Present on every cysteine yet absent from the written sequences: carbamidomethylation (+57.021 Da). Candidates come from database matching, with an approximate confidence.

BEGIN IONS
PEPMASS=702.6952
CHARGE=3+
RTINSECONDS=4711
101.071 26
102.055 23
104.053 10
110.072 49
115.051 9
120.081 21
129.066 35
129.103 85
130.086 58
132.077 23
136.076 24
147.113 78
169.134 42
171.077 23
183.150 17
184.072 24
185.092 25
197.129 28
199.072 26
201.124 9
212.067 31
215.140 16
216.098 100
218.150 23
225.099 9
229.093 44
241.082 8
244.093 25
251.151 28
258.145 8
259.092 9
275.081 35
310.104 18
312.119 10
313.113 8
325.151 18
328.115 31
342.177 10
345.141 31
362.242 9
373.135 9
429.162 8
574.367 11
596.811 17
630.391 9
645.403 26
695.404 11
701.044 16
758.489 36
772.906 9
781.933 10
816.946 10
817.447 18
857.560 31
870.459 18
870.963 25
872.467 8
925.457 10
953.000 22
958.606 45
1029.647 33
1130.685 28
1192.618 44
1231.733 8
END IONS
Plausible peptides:
1) TNEEAGDGTTTATVLARSIAK	99%
Monoisotopic mass: 2105.0600 Da | Error: +1.8 ppm | Cleavages seen: 14 of 20 | Protein match: 60 kDa heat shock protein, mitochondrial (Hspd1, P63038) | Location: 105-125 | Organism: Mus musculus | Precursor neutral mass: 2105.064 Da
Peak identities: immonium E = 102.055, y1-H2O = 129.103, y1-NH3 = 130.086, y1 = 147.113, b2-NH3 = 199.072, y2-NH3 = 201.124, b2 = 216.098, y2 = 218.150, internal-AGD = 244.093, b3-NH3 = 328.115, b3 = 345.141, internal-NEE = 373.135, y5 = 574.367, y6 = 645.403, y14^2+ = 695.404, y7 = 758.489, y17^2+ = 816.946, y17^2+ isotope = 817.447, y8 = 857.560, y18-H2O^2+ = 872.467, y9 = 958.606, y10 = 1029.647, y11 = 1130.685, y12 = 1231.733

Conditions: Organism: Mus musculus. Conditions of this sample: fraction: SAX fraction pH 11. enzyme=trypsin. Fragmented using HCD.